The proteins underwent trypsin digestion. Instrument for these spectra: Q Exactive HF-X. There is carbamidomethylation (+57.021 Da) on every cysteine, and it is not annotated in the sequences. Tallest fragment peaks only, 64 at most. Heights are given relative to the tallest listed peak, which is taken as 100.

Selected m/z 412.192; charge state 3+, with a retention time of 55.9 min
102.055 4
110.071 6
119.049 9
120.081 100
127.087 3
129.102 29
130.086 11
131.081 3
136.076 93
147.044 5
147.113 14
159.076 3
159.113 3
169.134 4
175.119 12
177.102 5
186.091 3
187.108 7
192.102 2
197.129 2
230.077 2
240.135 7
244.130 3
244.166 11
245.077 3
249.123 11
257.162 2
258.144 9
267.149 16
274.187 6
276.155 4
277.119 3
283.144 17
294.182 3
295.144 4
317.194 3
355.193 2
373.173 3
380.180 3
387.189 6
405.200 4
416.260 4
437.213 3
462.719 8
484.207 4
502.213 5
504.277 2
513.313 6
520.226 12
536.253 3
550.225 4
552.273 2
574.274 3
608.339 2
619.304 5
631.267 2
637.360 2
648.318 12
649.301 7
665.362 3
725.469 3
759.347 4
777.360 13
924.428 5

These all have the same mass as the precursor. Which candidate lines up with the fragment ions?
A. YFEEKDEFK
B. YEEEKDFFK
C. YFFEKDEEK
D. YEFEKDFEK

Answer C: YFFEKDEEK. Matching b and y ions: 5 for A, 3 for B, 9 for C and 3 for D.

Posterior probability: 99%
Explained peaks: imm. E (102.055), imm. F (120.081), y1-H2O (129.102), y1-NH3 (130.086), imm. Y (136.076), y1 (147.113), int(KD) (244.130), int(DE) (245.077), int(FE-CO) (249.123), y2-H2O (258.144), int(FF-CO) (267.149), y2 (276.155), int(FE) (277.119), a2 (283.144), int(FF) (295.144), int(EKD) (373.173), y6-H2O++ (380.180), y3-H2O (387.189), y3 (405.200), y7++ (462.719), y4-H2O (502.213), y4 (520.226), y8++ (536.253), y5 (648.318), y6-H2O (759.347), y6 (777.360), y7 (924.428)